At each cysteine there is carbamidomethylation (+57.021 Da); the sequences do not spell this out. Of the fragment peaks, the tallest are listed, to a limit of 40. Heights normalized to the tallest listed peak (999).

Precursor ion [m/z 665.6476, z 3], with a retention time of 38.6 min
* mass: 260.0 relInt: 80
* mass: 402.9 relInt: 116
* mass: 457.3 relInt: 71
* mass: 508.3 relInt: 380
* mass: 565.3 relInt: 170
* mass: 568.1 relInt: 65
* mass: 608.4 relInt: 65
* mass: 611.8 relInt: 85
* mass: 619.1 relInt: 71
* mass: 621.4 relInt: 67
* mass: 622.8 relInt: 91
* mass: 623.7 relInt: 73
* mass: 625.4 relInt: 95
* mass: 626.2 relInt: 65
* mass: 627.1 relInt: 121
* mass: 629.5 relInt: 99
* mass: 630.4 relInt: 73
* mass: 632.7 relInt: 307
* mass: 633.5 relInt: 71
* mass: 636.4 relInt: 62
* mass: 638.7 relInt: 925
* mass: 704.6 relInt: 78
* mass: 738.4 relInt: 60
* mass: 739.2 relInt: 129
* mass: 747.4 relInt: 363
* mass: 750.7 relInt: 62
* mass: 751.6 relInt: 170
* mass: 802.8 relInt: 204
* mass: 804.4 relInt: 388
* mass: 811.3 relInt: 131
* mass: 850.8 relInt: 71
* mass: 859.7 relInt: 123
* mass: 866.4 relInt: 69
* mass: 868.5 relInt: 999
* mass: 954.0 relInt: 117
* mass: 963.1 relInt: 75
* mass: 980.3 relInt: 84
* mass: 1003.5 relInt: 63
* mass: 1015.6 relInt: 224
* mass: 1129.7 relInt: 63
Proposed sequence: VCNQCGFNPNPHLT(-18.01)QVK
Confidence in the match: 85%
Lower-ranked matches: none of these, 15%
Calculated monoisotopic mass: 1993.9251 Da
Matched intensity: 68%
Bonds covered: 8 of 16
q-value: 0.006
Measured neutral mass: 1993.921 Da
Explained peaks:
  260.0 b2
  402.9 y7 2+
  457.3 y4
  508.3 y9 2+
  565.3 y10 2+
  632.7 y16 3+
  638.7 y11 2+
  738.4 y13-H2O 2+
  747.4 y13 2+
  804.4 y7
  811.3 b14 2+ or y14 2+
  859.7 y15-H2O 2+ or y15-NH3 2+
  868.5 y15 2+
  980.3 b8
  1015.6 y9
  1129.7 y10

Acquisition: Species listed for the study: Mus musculus and Rattus norvegicus. Multi-epitope affinity purifications with many antibodies against synaptic proteins, using solubilized mouse brain membranes, were analysed by label-free MS to map trans-synaptic protein networks; IgG and target-knockout APs serve as negative controls. Knockdown of the tetraspanin T178B in cultured neurons tested its role in the Neurexin-T178-PTPR core module. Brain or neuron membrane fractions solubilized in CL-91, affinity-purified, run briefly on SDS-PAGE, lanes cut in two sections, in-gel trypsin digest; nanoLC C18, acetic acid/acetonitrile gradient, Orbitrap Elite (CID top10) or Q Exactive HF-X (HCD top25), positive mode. Recorded for this sample: material: brain membrane fraction; genotype: NRX3 knockout; treatment: affinity purification with anti-NRX3; method: Orbitrap Elite, CID top10. Enzyme: trypsin. Fragmentation method: CID. Fragments were measured at unit resolution, so match them within 0.5 m/z.